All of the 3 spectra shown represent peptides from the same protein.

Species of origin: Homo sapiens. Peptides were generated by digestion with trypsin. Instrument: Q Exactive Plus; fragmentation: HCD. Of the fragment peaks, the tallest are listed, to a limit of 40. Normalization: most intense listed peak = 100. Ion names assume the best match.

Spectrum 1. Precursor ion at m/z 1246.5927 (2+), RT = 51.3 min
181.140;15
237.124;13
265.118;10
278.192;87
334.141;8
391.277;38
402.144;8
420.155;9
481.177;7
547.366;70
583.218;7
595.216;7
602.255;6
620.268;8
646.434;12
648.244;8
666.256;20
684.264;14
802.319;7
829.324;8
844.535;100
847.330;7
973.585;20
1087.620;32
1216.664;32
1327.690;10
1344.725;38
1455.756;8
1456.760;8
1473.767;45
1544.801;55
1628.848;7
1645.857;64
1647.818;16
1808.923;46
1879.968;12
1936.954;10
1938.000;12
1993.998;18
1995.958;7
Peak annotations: 181.140 [y1+ +R(+6)]; 278.192 [y2+ +P]; 391.277 [y3+ +I]; 547.366 [y5+ +GV]; 646.434 [y6+ +V]; 844.535 [y8+ +PT]; 973.585 [y9+ +E]; 1087.620 [y10+ +N]; 1216.664 [y11+ +E]; 1344.725 [y12+ +Q]; 1473.767 [y13+ +E]; 1544.801 [y14+ +A]; 1645.857 [y15+ +T]; 1808.923 [y16+ +Y]; 1879.968 [y17+ +A]; 1936.954 [y18+ +G]; 1993.998 [y19+ +G]; 265.118 [b2+ +TY]; 684.264 [b7+]; 847.330 [b8+ +Y]; 1327.690 [y12-NH3+]; 1455.756 [y13-H2O+]; 334.141 [b3-H2O+]; 481.177 [b4-H2O+]; 595.216 [b6-H2O+]; 620.268 [b7-CH4SO+]; 666.256 [b7-H2O+]; 829.324 [b8-H2O+]; 237.124 [a2+]; 1456.760 [y13-H2O+ M+1]
Candidate: TYSM(ox)GGAYTAEQENEPTVGVIPR(+6)
Match confidence: 99%

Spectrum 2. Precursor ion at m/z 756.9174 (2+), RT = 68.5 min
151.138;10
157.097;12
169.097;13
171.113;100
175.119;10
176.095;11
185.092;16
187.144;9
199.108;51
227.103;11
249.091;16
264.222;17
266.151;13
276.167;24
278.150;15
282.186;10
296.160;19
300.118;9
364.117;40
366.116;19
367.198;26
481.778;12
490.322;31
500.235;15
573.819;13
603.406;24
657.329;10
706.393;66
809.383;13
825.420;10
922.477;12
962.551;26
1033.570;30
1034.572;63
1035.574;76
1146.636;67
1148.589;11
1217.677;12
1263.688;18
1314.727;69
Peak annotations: 151.138 [y1+ +K(+4)]; 264.222 [y2+ +L]; 490.322 [y4+ +PE]; 603.406 [y5+ +L]; 962.551 [y8+ +PFD]; 481.778 [y8++]; 1146.636 [y10+ +PS]; 573.819 [y10++]; 1217.677 [y11+ +A]; 1314.727 [y12+ +P]; 706.393 [y13++ +P]; 199.108 [b2+ +TP]; 296.160 [b3+ +P]; 367.198 [b4+ +A]; 278.150 [b3-H2O+]; 171.113 [a2+]; 157.097 [internal PS-CO]; 169.097 [internal PA]; 185.092 [internal PS]; 227.103 [internal PE]; 266.151 [internal PPA]; 657.329 [internal PSPFDL]
Candidate: TPPAPSPFDLPELK(+4)
Match confidence: 99%

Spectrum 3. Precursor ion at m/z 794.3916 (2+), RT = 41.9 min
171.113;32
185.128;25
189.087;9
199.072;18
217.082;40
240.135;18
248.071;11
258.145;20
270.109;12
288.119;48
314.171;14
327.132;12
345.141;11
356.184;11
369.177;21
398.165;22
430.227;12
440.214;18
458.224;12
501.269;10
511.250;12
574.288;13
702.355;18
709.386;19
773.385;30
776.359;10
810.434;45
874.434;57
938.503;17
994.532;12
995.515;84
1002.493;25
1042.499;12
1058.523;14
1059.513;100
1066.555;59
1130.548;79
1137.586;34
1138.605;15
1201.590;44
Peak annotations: 185.128 [y1+ +R(+10)]; 314.171 [y2+ +E]; 574.288 [y4+ +M(ox)L]; 702.355 [y5+ +Q]; 773.385 [y6+ +A]; 874.434 [y7+ +T]; 1002.493 [y8+ +Q]; 1059.513 [y9+ +G]; 1130.548 [y10+ +A]; 1201.590 [y11+ +A]; 171.113 [b2+ +GL]; 258.145 [b3+ +S]; 458.224 [b5+ +EA]; 709.386 [y6-CH4SO+]; 810.434 [y7-CH4SO+]; 995.515 [y9-CH4SO+]; 1066.555 [y10-CH4SO+]; 1137.586 [y11-CH4SO+]; 240.135 [b3-H2O+]; 369.177 [b4-H2O+]; 440.214 [b5-H2O+]; 511.250 [b6-H2O+]; 430.227 [a5+]; 189.087 [internal SE-CO]; 199.072 [internal SE-H2O]; 217.082 [internal SE]; 270.109 [internal SEA-H2O]; 288.119 [internal SEA]
Candidate: GLSEAAGQTAQM(ox)LER(+10)
Match confidence: 99%

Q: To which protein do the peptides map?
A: Chromosome-associated kinesin KIF4A (KIF4A, O95239).

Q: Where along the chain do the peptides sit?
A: TYSMGGAYTAEQENEPTVGVIPR (95-117), GLSEAAGQTAQMLER (405-419), TPPAPSPFDLPELK (1181-1194).

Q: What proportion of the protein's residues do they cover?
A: 4%, that is 52 of 1232 residues.